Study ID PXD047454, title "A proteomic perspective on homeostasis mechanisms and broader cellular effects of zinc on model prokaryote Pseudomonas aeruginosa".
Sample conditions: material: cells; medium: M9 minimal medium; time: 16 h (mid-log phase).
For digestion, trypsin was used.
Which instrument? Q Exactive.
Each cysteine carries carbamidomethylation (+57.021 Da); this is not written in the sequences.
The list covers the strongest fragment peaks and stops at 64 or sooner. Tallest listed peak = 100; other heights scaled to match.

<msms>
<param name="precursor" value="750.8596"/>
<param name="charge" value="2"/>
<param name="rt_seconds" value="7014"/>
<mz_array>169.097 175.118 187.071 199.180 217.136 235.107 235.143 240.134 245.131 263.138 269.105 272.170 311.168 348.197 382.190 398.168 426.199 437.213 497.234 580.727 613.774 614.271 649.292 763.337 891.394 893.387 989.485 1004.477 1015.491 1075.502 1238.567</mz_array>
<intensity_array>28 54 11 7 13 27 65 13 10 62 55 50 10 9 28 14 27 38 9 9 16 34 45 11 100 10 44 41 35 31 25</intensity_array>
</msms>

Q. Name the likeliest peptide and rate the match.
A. VYYALGANPDFDR (confidence 0.99)

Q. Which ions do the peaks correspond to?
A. 175.118 = y(1), 437.213 = y(3), 649.292 = y(5), 763.337 = y(6), 891.394 = y(8), 1004.477 = y(9), 1075.502 = y(10), 1238.567 = y(11), 263.138 = b(2), 426.199 = b(3), 497.234 = b(4), 245.131 = b(2)-H2O, 235.143 = a(2), 235.107 = YA internal, 398.168 = YYA internal